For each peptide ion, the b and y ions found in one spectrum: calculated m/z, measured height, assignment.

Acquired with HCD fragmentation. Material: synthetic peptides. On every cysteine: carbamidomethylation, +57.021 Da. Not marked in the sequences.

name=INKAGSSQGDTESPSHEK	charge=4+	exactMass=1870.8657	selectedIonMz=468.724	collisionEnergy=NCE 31
- 147.113;11% [y1+]
- 228.134;12% [b2+]
- 276.155;10% [y2+]
- 299.153;34% [y5++]
- 305.479;3% [y8+++]
- 329.680;3% [b7++]
- 342.669;26% [y6++]
- 393.709;3% [b8++]
- 407.190;4% [y7++]
- 413.214;15% [y3+]
- 427.266;5% [b4+]
- 457.714;21% [y8++]
- 479.733;9% [b10++]
- 484.288;4% [b5+]
- 500.246;24% [y4+]
- 506.222;4% [y15+++]
- 515.228;10% [y9++]
- 530.257;8% [b11++]
- 543.739;29% [y10++]
- 548.920;6% [y16+++]
- 571.320;4% [b6+]
- 575.927;4% [b17+++]
- 586.935;12% [y17+++]
- 597.299;100% [y5+]
- 658.352;8% [b7+]
- 684.331;72% [y6+]
- 723.311;4% [y14++]
- 730.337;4% [b15++]
- 758.829;12% [y15++]
- 813.374;23% [y7+]
- 914.421;11% [y8+]
- 1029.448;4% [y9+]
- 1086.470;11% [y10+]
//

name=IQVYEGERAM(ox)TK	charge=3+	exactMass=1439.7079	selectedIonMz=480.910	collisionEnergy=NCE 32
- 147.113;21% [y1+]
- 242.150;51% [b2+]
- 248.160;12% [y2+]
- 341.218;4% [b3+]
- 404.703;19% [y7++]
- 469.224;23% [y8++]
- 550.756;85% [y9++]
- 600.290;100% [y10++]
- 622.334;8% [y5+]
- 633.324;3% [b5+]
- 664.319;20% [y11++]
- 751.377;2% [y6+]
- 808.398;43% [y7+]
- 937.441;53% [y8+]
- 1100.504;41% [y9+]
//

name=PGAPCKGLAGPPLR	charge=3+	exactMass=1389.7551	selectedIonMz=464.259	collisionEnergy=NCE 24
- 155.081;23% [b2+]
- 175.119;5% [y1+]
- 226.119;38% [b3+]
- 241.658;17% [y4++]
- 270.169;5% [y5++]
- 305.687;4% [y6++]
- 306.152;3% [b6++]
- 323.171;4% [b4+]
- 334.663;7% [b7++]
- 362.229;1% [y7++]
- 385.256;9% [y3+]
- 390.740;1% [y8++]
- 391.205;19% [b8++]
- 426.723;12% [b9++]
- 454.787;4% [y9++]
- 455.234;8% [b10++]
- 482.309;30% [y4+]
- 483.202;18% [b5+]
- 503.761;2% [b11++]
- 534.803;5% [y10++]
- 539.330;50% [y5+]
- 552.287;1% [b12++]
- 583.329;100% [y11++]
- 608.829;2% [b13++]
- 610.367;44% [y6+]
- 611.297;6% [b6+]
- 618.848;29% [y12++]
- 647.358;77% [y13++]
- 668.318;3% [b7+]
- 723.451;5% [y7+]
- 780.473;16% [y8+]
- 852.440;3% [b9+]
- 908.568;2% [y9+]
- 909.461;3% [b10+]
- 1068.598;1% [y10+]
//

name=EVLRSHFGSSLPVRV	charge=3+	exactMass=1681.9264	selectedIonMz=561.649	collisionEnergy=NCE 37
- 118.086;1% [y1+]
- 229.118;8% [b2+]
- 235.658;13% [y4++]
- 274.187;6% [y2+]
- 292.200;1% [y5++]
- 342.202;1% [b3+]
- 361.701;28% [b6++]
- 373.256;7% [y3+]
- 435.235;10% [b7++]
- 463.746;19% [b8++]
- 470.309;100% [y4+]
- 507.262;7% [b9++]
- 549.806;1% [y10++]
- 550.778;5% [b10++]
- 583.393;15% [y5+]
- 585.336;10% [b5+]
- 607.320;1% [b11++]
- 670.425;22% [y6+]
- 705.380;7% [b13++]
- 722.394;64% [b6+]
- 727.915;23% [y13++]
- 757.457;24% [y7+]
- 777.449;5% [y14++]
- 814.478;61% [y8+]
- 869.463;1% [b7+]
- 926.484;2% [b8+]
- 961.547;13% [y9+]
- 1098.605;1% [y10+]
- 1100.548;1% [b10+]
- 1185.637;2% [y11+]
- 1213.632;1% [b11+]
//

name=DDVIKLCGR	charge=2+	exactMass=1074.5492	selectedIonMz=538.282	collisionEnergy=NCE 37
- 175.119;7% [y1+]
- 231.061;33% [b2+]
- 232.140;5% [y2+]
- 317.179;16% [y5++]
- 330.130;31% [b3+]
- 373.721;8% [y6++]
- 392.171;21% [y3+]
- 423.255;4% [y7++]
- 443.214;1% [b4+]
- 480.768;4% [y8++]
- 505.255;68% [y4+]
- 571.309;1% [b5+]
- 633.350;100% [y5+]
- 684.393;1% [b6+]
- 746.434;57% [y6+]
- 845.503;7% [y7+]
//

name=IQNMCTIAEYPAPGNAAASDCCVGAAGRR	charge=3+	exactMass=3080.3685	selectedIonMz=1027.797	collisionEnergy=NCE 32
- 175.119;7% [y1+]
- 242.150;5% [b2+]
- 294.172;2% [y6++]
- 331.220;1% [y2+]
- 343.706;1% [y7++]
- 356.193;4% [b3+]
- 388.242;1% [y3+]
- 423.722;1% [y8++]
- 487.233;4% [b4+]
- 503.737;9% [y9++]
- 561.251;2% [y10++]
- 587.337;2% [y6+]
- 604.767;5% [y11++]
- 640.285;5% [y12++]
- 647.264;1% [b5+]
- 675.804;5% [y13++]
- 686.406;1% [y7+]
- 711.322;4% [y14++]
- 768.344;2% [y15++]
- 796.854;2% [y16++]
- 845.381;38% [y17++]
- 880.899;6% [y18++]
- 929.426;100% [y19++]
- 1006.467;20% [y9+]
- 1010.957;45% [y20++]
- 1061.475;1% [b9+]
- 1075.479;26% [y21++]
- 1110.997;25% [y22++]
- 1121.494;1% [y10+]
- 1224.539;1% [b10+]
- 1350.600;1% [y13+]
//

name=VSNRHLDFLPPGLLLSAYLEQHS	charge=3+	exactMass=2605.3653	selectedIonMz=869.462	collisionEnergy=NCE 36
- 243.109;47% [y2+]
- 354.201;6% [b6++]
- 371.167;6% [y3+]
- 411.714;68% [b7++]
- 457.252;8% [b4+]
- 485.249;42% [b8++]
- 500.210;9% [y4+]
- 541.791;17% [b9++]
- 590.317;6% [b10++]
- 594.311;10% [b5+]
- 613.294;12% [y5+]
- 667.354;7% [b12++]
- 707.395;9% [b6+]
- 762.906;20% [y14++]
- 776.357;12% [y6+]
- 822.422;72% [b7+]
- 847.394;7% [y7+]
- 934.427;18% [y8+]
- 969.490;43% [b8+]
- 1047.510;15% [y9+]
- 1082.574;100% [b9+]
- 1160.595;9% [y10+]
- 1330.700;6% [y12+]
- 1427.753;7% [y13+]
//

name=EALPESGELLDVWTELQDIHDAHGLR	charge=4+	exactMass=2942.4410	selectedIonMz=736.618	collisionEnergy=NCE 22
- 175.119;1% [y1+]
- 201.087;24% [b2+]
- 269.140;1% [y7+++]
- 277.164;1% [y5++]
- 314.171;17% [b3+]
- 334.677;1% [y6++]
- 345.224;1% [y3+]
- 403.207;1% [y7++]
- 411.224;1% [b4+]
- 459.749;1% [y8++]
- 482.283;1% [y4+]
- 502.255;2% [y13+++]
- 517.262;1% [y9++]
- 540.266;1% [b5+]
- 553.320;1% [y5+]
- 564.281;7% [y14+++]
- 581.292;3% [y10++]
- 597.304;3% [y15+++]
- 627.298;2% [b6+]
- 635.646;3% [y16+++]
- 637.834;6% [y11++]
- 668.347;1% [y6+]
- 673.341;3% [y17+++]
- 684.320;1% [b7+]
- 702.355;9% [y12++]
- 711.036;2% [y18+++]
- 752.879;22% [y13++]
- 754.050;1% [y19+++]
- 773.057;4% [y20+++]
- 802.068;6% [y21+++]
- 805.406;1% [y7+]
- 813.362;3% [b8+]
- 845.082;2% [y22+++]
- 845.918;29% [y14++]
- 877.433;100% [y23+++]
- 895.453;5% [y15++]
- 915.128;3% [y24+++]
- 918.490;1% [y8+]
- 926.447;4% [b9+]
- 952.966;12% [y16++]
- 1009.508;4% [y17++]
- 1039.531;1% [b10+]
- 1066.050;1% [y18++]
- 1130.572;1% [y19++]
- 1154.558;4% [b11+]
- 1159.082;1% [y20++]
- 1202.598;2% [y21++]
- 1253.626;3% [b12+]
- 1267.120;1% [y22++]
- 1439.705;1% [b13+]
//

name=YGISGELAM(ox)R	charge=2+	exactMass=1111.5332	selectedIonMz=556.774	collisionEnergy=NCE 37
- 175.119;40% [y1+]
- 221.092;70% [b2+]
- 322.154;5% [y2+]
- 334.176;6% [b3+]
- 393.191;11% [y3+]
- 421.208;5% [b4+]
- 506.276;23% [y4+]
- 635.318;9% [y5+]
- 692.340;41% [y6+]
- 779.372;100% [y7+]
- 892.456;9% [y8+]
- 949.477;24% [y9+]
//

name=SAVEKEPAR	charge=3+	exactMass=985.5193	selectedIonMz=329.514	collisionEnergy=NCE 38
- 159.076;15% [b2+]
- 172.108;3% [y3++]
- 175.119;92% [y1+]
- 246.156;15% [y2+]
- 258.145;5% [b3+]
- 343.209;100% [y3+]
- 472.251;32% [y4+]
- 600.346;27% [y5+]
- 729.389;23% [y6+]
//

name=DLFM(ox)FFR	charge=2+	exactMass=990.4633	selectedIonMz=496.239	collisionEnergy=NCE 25
- 175.119;9% [y1+]
- 229.118;39% [b2+]
- 308.649;2% [y4++]
- 322.187;11% [y2+]
- 376.187;11% [b3+]
- 382.183;79% [y5++]
- 438.725;5% [y6++]
- 469.256;41% [y3+]
- 523.222;5% [b4+]
- 616.291;57% [y4+]
- 670.291;2% [b5+]
- 763.360;100% [y5+]
- 817.359;1% [b6+]
//

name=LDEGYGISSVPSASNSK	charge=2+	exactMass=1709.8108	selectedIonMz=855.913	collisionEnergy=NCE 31
- 147.113;4% [y1+]
- 229.118;13% [b2+]
- 234.145;6% [y2+]
- 348.188;3% [y3+]
- 358.161;4% [b3+]
- 415.182;6% [b4+]
- 435.220;11% [y4+]
- 506.257;5% [y5+]
- 578.246;3% [b5+]
- 593.289;5% [y6+]
- 635.267;7% [b6+]
- 690.342;100% [y7+]
- 748.351;5% [b7+]
- 789.410;11% [y8+]
- 799.371;2% [y16++]
- 835.383;2% [b8+]
- 876.442;14% [y9+]
- 963.474;47% [y10+]
- 1076.558;10% [y11+]
- 1133.580;25% [y12+]
- 1296.643;5% [y13+]
- 1353.664;5% [y14+]
//